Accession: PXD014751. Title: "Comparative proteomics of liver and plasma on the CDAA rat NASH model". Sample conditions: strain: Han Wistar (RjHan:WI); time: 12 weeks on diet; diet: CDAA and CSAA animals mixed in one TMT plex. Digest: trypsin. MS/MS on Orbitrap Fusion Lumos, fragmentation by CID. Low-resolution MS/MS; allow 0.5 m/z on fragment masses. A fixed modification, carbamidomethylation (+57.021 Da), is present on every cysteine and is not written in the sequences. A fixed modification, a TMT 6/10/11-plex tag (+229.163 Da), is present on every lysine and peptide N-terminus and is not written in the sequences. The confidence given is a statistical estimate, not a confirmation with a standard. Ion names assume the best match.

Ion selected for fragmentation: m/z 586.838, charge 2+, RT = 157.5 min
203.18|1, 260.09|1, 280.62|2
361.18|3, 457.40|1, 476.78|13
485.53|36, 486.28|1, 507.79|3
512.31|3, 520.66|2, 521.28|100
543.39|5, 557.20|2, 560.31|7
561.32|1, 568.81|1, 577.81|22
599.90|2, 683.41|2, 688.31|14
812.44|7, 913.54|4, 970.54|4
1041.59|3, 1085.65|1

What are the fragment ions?
- 203.18: y2
- 260.09: y3
- 361.18: y4
- 485.53: b3
- 577.81: precursor-H2O++
- 683.41: b5
- 688.31: y7
- 812.44: b6
- 913.54: b7
- 970.54: b8
- 1041.59: b9

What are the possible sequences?
1. VGVPTETGAL [very high, 99%]

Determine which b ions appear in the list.
b3, b5, b6, b7, b8 and b9.

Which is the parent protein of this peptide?
3-ketoacyl-CoA thiolase, mitochondrial (Acaa2, P13437), residues 77 to 86.

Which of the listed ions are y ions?
y2, y3, y4 and y7.

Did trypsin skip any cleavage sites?
Zero missed sites.